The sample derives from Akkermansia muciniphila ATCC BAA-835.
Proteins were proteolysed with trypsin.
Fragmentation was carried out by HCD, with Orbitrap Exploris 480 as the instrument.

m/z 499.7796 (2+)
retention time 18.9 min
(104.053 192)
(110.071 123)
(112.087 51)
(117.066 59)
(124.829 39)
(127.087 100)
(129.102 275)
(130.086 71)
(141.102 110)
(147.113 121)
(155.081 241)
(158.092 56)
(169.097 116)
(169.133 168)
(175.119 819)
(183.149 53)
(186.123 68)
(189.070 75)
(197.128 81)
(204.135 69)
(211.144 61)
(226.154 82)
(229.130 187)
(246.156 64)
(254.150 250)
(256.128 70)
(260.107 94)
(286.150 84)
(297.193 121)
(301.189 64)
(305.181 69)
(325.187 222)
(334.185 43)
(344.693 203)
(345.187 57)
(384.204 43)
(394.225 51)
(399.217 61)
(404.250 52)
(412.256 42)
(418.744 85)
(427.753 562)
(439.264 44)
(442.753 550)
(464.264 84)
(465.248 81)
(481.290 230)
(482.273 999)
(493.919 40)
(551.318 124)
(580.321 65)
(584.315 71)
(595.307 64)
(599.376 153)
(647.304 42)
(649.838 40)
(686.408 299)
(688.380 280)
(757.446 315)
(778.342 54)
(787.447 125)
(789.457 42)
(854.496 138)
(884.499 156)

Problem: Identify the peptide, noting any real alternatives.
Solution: GSPASPELLK [near certain]

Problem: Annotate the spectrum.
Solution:
147.11	y1
599.38	y5
686.41	y6
757.45	y7
854.50	y8
427.75	y8^2
129.10	y1-H2O
130.09	y1-NH3
418.74	y8-H2O^2
117.07	a2

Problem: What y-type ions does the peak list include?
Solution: y1, y5, y6, y7 and y8.

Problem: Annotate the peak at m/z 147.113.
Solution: It is y1 at m/z 147.113: the last residue (K), charge 1+.

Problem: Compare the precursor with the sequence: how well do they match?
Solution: The m/z calculates to 499.7795, so the error is +0.2 ppm.